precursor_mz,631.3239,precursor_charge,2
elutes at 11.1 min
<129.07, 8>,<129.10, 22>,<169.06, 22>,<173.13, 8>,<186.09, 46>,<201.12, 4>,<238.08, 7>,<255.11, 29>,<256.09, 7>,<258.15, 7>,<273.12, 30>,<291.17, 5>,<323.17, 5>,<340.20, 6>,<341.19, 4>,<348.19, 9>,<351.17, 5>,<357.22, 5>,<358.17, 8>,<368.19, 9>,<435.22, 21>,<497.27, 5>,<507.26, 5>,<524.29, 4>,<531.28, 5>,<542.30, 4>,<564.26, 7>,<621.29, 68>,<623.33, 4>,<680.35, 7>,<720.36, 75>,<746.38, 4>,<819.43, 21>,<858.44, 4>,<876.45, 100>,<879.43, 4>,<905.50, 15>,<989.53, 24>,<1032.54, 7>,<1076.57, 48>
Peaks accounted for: 291.17 -> y3 +SGK, 348.19 -> y4 +G, 435.22 -> y5 +S, 564.26 -> y6 +E, 621.29 -> y7 +G, 720.36 -> y8 +V, 819.43 -> y9 +V, 876.45 -> y10 +G, 989.53 -> y11 +L, 1076.57 -> y12 +S, 186.09 -> b2 +GQ, 273.12 -> b3 +S, 542.30 -> b6 +LGV, 129.10 -> y1-H2O, 858.44 -> y10-H2O, 169.06 -> b2-NH3, 255.11 -> b3-H2O, 256.09 -> b3-NH3, 368.19 -> b4-H2O, 524.29 -> b6-H2O, 173.13 -> int. SL-CO, 201.12 -> int. SL, 258.15 -> int. SLG, 357.22 -> int. SLGV
Candidate sequences:
1. GQSLGVVGESGSGK [99%]
Elemental formula: C51H88N16O21; Error: +1.8 ppm; Cleavages seen: 10 of 13; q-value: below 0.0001; Source protein: ABC transporter (DEACI_2836, A0A8S0VXQ4); Position in protein: 35-48; Taxon: Acididesulfobacillus acetoxydans; Neutral mass: 1260.633 Da; Stretches of unproven order: G1-Q2, S12-K14

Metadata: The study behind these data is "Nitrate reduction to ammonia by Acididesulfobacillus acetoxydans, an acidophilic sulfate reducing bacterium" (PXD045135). Organism: Acididesulfobacillus acetoxydans. Experimental condition: strain: DSM 29876; material: cells; medium: anoxic basal medium with glycerol and yeast extract; time: mid-exponential phase; treatment: nitrate as electron acceptor (20 mM nitrate). Digestion of the proteins employed trypsin. MS/MS on Orbitrap Exploris 480, fragmentation by HCD.